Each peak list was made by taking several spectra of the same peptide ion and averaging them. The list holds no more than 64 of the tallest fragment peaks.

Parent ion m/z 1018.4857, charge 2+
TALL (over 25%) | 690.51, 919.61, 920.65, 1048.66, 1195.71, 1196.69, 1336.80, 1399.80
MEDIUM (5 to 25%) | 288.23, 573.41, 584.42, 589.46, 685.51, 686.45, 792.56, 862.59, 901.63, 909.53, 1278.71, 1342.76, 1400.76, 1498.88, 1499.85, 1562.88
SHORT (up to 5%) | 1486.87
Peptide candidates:
1) EVSGTYGM[Oxidation]FEGATTLTSIR	firm
Mods: oxidation on M8
Formula: C87H138N22O32S
Calculated monoisotopic mass: 2034.9568 Da
Cleavages seen: 9 of 18
Residues whose order the peaks leave open: E1-T5, A12-T13, L15-R19
Peak assignments:
288.23	a3 or y2
589.46	y5
690.51	y6
862.59	y8
901.63	y9-H2O
919.61	y9
920.65	y9 13C
1048.66	y10
1195.71	y11
1196.69	y11 13C
1342.76	y12
1399.80	y13
1400.76	y13 13C
1562.88	y14

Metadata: The sample was obtained from Zea mays. The fragmentation method was HCD. Low-resolution MS/MS; allow 0.5 m/z on fragment masses.